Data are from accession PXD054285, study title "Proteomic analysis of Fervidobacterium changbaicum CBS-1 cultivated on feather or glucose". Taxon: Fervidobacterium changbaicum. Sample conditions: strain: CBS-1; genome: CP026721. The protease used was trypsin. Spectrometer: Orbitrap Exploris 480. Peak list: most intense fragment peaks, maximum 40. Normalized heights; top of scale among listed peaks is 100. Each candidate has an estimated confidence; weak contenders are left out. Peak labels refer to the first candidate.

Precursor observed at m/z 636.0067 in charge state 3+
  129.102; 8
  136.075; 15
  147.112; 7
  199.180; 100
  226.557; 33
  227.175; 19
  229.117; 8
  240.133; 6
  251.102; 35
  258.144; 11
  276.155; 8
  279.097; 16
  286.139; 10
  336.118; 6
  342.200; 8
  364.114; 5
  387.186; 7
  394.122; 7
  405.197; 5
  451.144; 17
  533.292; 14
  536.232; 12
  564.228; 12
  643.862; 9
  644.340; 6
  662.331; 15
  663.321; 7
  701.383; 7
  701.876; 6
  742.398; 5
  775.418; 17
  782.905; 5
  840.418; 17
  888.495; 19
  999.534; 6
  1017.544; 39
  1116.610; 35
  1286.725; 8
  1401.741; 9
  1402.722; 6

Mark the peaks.
147.112 = y1, 276.155 = y2, 405.197 = y3, 533.292 = y4, 662.331 = y5, 775.418 = y6, 888.495 = y7, 1017.544 = y8, 1116.610 = y9, 1286.725 = y11, 643.862 = y11^2+, 1401.741 = y12, 782.905 = y13^2+, 840.418 = y14^2+, 227.175 = b2, 342.200 = b3, 129.102 = y1-H2O, 258.144 = y2-H2O, 387.186 = y3-H2O, 999.534 = y8-H2O, 742.398 = b13-H2O^2+, 199.180 = a2, 229.117 = ID internal, 251.102 = DY-CO internal, 279.097 = DY internal, 286.139 = DGL internal, 336.118 = YDG internal, 394.122 = DYD internal, 451.144 = DYDG internal, 136.075 = imm Y

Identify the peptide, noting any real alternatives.
- LIDYDGLVELIEKEEK (secure, 99%)

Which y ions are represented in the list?
y1, y2, y3, y4, y5, y6, y7, y8, y9, y11, y12, y13 and y14.

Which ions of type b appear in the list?
b2 and b3.

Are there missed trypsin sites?
1 missed, following K13.